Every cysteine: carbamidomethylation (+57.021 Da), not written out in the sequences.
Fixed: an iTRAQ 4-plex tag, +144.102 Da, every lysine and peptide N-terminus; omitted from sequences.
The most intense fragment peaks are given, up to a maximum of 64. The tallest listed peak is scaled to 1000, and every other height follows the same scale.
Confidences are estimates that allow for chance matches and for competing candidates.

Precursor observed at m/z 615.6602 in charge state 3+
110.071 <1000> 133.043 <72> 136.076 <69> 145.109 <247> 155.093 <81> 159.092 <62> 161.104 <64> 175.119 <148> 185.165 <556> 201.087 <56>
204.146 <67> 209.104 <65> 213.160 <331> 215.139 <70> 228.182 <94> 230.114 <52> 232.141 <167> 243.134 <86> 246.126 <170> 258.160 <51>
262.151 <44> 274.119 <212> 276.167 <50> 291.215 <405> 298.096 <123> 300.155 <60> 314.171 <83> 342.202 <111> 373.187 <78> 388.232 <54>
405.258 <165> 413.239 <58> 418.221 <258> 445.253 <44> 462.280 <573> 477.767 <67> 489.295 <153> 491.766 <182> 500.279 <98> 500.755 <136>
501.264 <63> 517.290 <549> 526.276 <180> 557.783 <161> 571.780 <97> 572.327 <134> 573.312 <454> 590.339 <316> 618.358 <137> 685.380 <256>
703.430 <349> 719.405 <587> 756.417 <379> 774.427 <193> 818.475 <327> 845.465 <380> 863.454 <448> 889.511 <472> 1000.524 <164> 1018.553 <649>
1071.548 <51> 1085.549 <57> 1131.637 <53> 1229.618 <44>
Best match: SWVVSAAHCIQGNK (prob. 0.99)
Modified residues: only the fixed ones
Theoretical neutral mass: 1843.9607 Da
Error: -1.0 ppm
Intensity explained: 55%
Bond coverage: 12 of 13
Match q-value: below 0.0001
Species: Mus musculus
Neutral mass: 1843.959 Da
Stretches of unproven order: S5-A6
Fragment assignments: 291.22 [y_1] | 405.26 [y_2] | 462.28 [y_3] | 590.34 [y_4] | 863.45 [y_6] | 500.76 [y_7^2+] | 1071.55 [y_8] | 1229.62 [y_10] | 232.14 [b_1] | 418.22 [b_2] | 517.29 [b_3] | 774.43 [b_6] | 845.47 [b_7] | 491.77 [b_8^2+] | 571.78 [b_9^2+] | 388.23 [y_2-NH3] | 445.25 [y_3-NH3] | 572.33 [y_4-H2O] | 573.31 [y_4-NH3] | 685.38 [b_5-H2O] | 756.42 [b_6-H2O] | 204.15 [a_1] | 489.30 [a_3] | 209.10 [internal-AH] | 230.11 [internal-SAA] | 298.10 [internal-HC] | 110.07 [immonium H] | 133.04 [immonium C(cam)] | 159.09 [immonium W] | 145.11 [cleaved tag]

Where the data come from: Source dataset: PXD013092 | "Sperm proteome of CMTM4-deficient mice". The sample was prepared from Mus musculus. Protease: trypsin. The experiment used Q Exactive as its mass spectrometer.